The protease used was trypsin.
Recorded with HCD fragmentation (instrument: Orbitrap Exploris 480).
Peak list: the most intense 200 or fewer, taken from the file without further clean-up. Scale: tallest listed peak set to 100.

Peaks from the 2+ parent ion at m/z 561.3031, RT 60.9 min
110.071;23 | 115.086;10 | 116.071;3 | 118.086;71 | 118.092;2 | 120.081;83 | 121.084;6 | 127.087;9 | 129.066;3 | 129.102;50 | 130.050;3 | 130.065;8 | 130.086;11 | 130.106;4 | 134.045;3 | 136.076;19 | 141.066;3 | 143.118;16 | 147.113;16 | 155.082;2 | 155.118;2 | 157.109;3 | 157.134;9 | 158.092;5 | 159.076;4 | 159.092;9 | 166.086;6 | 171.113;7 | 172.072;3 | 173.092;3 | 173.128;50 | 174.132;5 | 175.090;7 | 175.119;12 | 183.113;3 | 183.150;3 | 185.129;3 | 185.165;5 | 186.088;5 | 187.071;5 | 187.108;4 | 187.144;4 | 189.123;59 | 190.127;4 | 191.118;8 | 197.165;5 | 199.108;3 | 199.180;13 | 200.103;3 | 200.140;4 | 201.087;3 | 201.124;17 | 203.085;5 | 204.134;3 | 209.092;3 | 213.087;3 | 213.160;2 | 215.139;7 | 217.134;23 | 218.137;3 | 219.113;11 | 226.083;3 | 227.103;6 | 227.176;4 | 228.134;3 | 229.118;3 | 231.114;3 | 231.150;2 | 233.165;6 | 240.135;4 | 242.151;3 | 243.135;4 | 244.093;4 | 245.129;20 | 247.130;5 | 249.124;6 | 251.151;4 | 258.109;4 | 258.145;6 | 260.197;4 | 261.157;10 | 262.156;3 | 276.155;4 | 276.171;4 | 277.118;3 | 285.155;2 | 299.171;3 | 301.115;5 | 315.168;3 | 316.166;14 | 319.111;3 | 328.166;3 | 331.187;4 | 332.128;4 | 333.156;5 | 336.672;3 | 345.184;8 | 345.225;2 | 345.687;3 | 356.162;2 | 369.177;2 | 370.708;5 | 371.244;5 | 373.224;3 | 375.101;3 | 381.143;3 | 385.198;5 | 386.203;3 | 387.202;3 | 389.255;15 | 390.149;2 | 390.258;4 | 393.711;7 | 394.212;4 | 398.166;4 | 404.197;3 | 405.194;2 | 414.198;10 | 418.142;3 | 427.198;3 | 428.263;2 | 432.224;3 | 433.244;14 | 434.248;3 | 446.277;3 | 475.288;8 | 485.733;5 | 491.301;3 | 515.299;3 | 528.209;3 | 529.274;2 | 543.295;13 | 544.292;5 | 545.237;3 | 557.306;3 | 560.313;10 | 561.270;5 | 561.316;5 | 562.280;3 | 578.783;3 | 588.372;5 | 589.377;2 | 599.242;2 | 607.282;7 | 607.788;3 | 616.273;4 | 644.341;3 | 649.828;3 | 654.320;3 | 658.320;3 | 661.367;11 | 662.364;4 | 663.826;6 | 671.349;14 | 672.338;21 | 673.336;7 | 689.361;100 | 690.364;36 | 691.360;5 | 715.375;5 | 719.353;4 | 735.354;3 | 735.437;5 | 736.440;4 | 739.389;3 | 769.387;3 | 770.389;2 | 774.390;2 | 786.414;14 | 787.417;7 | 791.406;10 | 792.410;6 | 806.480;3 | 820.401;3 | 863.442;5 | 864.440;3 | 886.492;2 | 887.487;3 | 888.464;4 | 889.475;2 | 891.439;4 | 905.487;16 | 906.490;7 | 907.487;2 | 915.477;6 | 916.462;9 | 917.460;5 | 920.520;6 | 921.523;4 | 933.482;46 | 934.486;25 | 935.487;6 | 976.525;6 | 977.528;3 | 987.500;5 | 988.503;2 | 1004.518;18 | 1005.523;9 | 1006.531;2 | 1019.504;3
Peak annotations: y1 118.086, y2 189.123, y4 433.244, b2 276.171, b3 389.255, b4 446.277, b6 689.361, b6 2+ 345.184, b7 786.414, b7 2+ 393.711, b8 933.482, b9 1004.518, y2-H2O 171.113, y6-H2O 658.320, b3-H2O 371.244, b4-H2O 428.263, b5-NH3 543.295, b6-H2O 671.349, b6-NH3 672.338, b6-NH3 2+ 336.672, b7-NH3 769.387, b7-NH3 2+ 385.198, b8-H2O 915.477, b8-NH3 916.462, b9-NH3 987.500, a6 661.367, a8 905.487, a9 976.525, internal-GN 172.072, internal-FA-CO 191.118, internal-EP-CO 199.108, internal-EP-H2O 209.092, internal-PF-CO 217.134, internal-FA 219.113, internal-NE-H2O 226.083, internal-EP 227.103, internal-FI-CO 233.165, internal-NE 244.093, internal-PF 245.129, internal-FI 261.157, internal-IGN 285.155, internal-GNE 301.115, internal-PFA 316.166, internal-GNEP 398.166, internal-IGNE 414.198, internal-FIGN 432.224, F immonium 120.081, F immonium M+1 121.084, y2 M+1 190.127, internal-PF-CO M+1 218.137, b6 2+ M+1 345.687, b3 M+1 390.258, b7 2+ M+1 394.212, y4 M+1 434.248, b6-NH3 M+1 673.336, b6 M+1 690.364, b7-NH3 M+1 770.389, b7 M+1 787.417, a8 M+1 906.490, a8 M+2 907.487, b8-NH3 M+1 917.460, b8 M+1 934.486, b8 M+2 935.487, a9 M+1 977.528, b9-NH3 M+1 988.503, b9 M+1 1005.523, b9 M+2 1006.531
Likeliest peptide: KFIGNEPFAV
Match confidence: 99%
Mods: none
Formula: C54H80N12O14
Calculated monoisotopic mass: 1120.5917 Da
Error: -0.0 ppm
Intensity explained: 54%
Cleavages seen: 7 of 9
Measured neutral mass: 1120.592 Da
Specificity: one end was not made by the enzyme